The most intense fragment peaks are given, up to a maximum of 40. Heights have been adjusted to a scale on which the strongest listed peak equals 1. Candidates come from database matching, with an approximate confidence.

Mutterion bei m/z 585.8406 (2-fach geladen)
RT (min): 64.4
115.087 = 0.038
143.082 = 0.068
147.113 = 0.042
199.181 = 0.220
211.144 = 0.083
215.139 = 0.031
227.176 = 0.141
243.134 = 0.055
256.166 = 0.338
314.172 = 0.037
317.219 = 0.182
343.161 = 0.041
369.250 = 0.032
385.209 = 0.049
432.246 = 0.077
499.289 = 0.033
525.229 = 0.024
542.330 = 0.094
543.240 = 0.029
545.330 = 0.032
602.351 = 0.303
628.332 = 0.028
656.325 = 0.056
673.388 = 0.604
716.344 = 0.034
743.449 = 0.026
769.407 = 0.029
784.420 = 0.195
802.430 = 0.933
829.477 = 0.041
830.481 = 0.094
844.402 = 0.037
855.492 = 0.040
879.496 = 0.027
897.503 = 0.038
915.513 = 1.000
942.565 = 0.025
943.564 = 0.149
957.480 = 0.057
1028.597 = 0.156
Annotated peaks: y(1) (147.113); y(3) (317.219); y(4) (432.246); y(5) (545.330); y(6) (602.351); y(7) (673.388); y(8) (802.430); y(9) (915.513); y(10) (1028.597); b(2) (143.082); b(3) (256.166); b(4) (369.250); y(8)-H2O (784.420); y(9)-H2O (897.503); a(2) (115.087); internal IL-CO (199.181); internal LE-CO (215.139); internal IL (227.176); internal LE (243.134); internal LEA (314.172); internal GLDG (343.161)
Suggested sequence: AAILEAGLDGIK
Confidence: 0.99
Lower-ranked matches: none
Intensity explained: 83%
Order taken from the database: G10-I11

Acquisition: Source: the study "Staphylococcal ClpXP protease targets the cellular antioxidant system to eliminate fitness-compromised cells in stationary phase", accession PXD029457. Sample origin: Staphylococcus aureus. Proteins were cut into peptides with trypsin. Which instrument? Orbitrap Fusion Lumos.